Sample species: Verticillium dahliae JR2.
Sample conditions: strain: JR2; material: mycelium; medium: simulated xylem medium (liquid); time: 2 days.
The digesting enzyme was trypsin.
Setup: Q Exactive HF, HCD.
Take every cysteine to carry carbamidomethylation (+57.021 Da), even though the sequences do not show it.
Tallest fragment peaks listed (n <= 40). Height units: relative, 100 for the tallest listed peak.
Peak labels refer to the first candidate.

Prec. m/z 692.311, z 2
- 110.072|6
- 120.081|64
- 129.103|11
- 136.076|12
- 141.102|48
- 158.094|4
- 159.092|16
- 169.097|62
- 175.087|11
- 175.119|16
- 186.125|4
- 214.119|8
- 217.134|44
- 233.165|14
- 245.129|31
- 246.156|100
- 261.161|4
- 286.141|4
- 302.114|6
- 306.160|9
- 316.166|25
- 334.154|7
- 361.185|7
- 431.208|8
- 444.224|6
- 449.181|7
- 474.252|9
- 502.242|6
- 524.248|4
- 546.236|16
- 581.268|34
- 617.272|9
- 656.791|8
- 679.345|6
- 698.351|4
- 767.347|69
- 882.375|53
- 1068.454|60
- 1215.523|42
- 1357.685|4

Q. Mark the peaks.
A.
175.12	y1
246.16	y2
361.19	y3
524.25	y4
581.27	y5
767.35	y6
882.38	y7
1068.45	y8
1215.52	y9
656.79	y10^2
169.10	b2
316.17	b3
502.24	b4
617.27	b5
158.09	y1-NH3
141.10	a2
474.25	a4
217.13	int(PF-CO)
245.13	int(PF)
302.11	int(WD)
306.16	int(FW-CO)
334.15	int(FW)
431.21	int(PFW)
449.18	int(FWD)
546.24	int(PFWD)
120.08	imm. F
136.08	imm. Y
159.09	imm. W

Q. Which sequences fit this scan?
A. APFWDWGYDAR
P(correct): 0.99

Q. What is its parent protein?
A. Tyrosinase copper-binding domain-containing protein (BJF96_g8120, A0A2J8BUT4), residues 154 to 164.

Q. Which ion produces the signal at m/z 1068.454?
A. m/z 1068.454 is labelled y8, which refers to the last 8 residues (WDWGYDAR), charge 1+.

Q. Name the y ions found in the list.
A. y1, y2, y3, y4, y5, y6, y7, y8, y9 and y10.